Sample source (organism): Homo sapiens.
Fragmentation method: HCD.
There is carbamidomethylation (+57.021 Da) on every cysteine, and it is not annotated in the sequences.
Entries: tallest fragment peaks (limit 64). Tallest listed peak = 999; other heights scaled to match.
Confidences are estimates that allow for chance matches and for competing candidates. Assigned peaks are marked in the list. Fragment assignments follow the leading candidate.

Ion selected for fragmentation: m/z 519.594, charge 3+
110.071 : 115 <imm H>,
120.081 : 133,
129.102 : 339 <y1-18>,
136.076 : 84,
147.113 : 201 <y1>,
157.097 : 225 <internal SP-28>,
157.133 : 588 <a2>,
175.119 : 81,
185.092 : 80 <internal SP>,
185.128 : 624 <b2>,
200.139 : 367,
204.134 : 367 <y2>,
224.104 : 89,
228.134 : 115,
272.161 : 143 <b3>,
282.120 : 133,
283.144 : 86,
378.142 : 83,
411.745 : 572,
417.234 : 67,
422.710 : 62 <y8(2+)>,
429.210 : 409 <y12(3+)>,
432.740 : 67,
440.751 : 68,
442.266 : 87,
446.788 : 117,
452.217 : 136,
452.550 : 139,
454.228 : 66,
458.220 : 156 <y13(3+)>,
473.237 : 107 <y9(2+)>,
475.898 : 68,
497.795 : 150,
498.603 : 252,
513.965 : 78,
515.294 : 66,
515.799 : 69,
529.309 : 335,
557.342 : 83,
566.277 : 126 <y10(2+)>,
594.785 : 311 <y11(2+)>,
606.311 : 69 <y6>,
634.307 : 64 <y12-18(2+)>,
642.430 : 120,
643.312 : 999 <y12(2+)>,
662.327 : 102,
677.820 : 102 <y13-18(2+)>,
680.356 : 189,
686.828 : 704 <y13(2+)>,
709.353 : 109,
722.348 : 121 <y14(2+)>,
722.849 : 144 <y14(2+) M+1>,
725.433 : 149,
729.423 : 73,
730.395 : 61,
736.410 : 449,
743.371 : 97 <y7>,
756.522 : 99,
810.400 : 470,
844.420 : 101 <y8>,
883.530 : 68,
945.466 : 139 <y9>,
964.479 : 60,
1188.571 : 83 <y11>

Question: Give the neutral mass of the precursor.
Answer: Result 1555.760 Da; calc: (m/z − 1.00728) × 3.

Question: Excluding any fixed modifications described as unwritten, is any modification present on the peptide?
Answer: Modifications to report: none.

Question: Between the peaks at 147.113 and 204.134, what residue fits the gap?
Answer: For a gap of 57.021, the match is glycine (G), with residue mass 57.021.

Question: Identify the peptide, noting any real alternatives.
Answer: LASPGWTTHSISDGK 0.99